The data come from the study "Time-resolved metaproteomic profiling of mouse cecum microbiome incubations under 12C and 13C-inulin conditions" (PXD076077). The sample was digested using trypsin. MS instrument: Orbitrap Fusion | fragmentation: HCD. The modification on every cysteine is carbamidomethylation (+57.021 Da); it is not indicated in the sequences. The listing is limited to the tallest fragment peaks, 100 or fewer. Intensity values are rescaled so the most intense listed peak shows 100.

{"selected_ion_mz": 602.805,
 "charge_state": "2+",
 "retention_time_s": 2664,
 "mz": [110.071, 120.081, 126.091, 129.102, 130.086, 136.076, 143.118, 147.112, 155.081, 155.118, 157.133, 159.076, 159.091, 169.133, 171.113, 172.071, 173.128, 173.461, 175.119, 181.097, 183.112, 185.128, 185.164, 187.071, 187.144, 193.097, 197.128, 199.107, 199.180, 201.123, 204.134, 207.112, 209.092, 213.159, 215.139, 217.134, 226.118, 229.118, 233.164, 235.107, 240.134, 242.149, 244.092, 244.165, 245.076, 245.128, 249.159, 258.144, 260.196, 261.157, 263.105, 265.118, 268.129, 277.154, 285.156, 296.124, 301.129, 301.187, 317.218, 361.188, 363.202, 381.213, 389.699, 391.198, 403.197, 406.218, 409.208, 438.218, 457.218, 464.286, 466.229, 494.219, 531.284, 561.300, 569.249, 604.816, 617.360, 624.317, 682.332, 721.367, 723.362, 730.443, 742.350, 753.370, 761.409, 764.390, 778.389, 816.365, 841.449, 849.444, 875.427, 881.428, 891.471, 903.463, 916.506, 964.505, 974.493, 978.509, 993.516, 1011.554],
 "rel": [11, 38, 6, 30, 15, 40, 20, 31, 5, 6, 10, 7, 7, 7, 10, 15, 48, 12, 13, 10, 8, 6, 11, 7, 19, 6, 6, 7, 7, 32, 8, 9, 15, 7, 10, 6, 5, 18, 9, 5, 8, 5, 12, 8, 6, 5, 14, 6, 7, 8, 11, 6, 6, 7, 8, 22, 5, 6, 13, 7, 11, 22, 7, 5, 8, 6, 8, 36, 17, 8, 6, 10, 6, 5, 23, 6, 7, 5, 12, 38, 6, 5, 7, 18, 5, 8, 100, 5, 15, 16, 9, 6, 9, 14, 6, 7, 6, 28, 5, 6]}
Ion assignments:
y1	147.112
y2	260.196
y3	317.218
y4	464.286
y5	624.317
y6	721.367
y6^2	361.188
y7	778.389
y7^2	389.699
y8	891.471
y9	978.509
y1-18	129.102
y1-17	130.086
b2-18	209.092
b3-18	296.124
b4-18	409.208
b5-18	466.229
a2	199.107
SLG-18 internal	240.134
SLG internal	258.144
immonium F	120.081
Peptide candidates:
1. EPSLGPCFGIK	0.99
PTMs: only the fixed ones; Molecular formula: C54H85N13O16S; Calculated monoisotopic mass: 1203.5958 Da; Intensity explained: 33%; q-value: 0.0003